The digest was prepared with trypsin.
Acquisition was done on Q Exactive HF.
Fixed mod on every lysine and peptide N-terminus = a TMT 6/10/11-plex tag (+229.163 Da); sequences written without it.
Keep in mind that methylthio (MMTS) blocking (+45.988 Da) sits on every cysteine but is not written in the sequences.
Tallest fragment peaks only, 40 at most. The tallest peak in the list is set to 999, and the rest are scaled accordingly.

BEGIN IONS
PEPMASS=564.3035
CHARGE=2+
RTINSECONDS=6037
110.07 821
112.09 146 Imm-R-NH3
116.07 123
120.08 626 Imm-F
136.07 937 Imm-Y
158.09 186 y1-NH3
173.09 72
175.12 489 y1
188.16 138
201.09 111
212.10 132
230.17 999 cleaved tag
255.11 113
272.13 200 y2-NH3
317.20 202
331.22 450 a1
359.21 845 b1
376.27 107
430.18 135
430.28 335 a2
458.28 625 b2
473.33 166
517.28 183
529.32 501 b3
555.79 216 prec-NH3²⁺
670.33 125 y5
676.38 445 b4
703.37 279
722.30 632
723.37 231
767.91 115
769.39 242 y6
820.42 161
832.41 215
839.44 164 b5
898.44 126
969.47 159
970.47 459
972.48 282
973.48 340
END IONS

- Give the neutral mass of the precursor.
  In daltons, 1126.592, from (m/z − 1.00728) × 2.

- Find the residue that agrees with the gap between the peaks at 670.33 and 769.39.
  Here the gap is 99.06, a match for valine (V) with its residue mass of 99.07.

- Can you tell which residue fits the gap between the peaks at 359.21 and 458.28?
  Delta = 99.07; match: valine (V) (residue mass 99.07).

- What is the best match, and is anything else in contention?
  EVAFYNR (almost certain, 99%)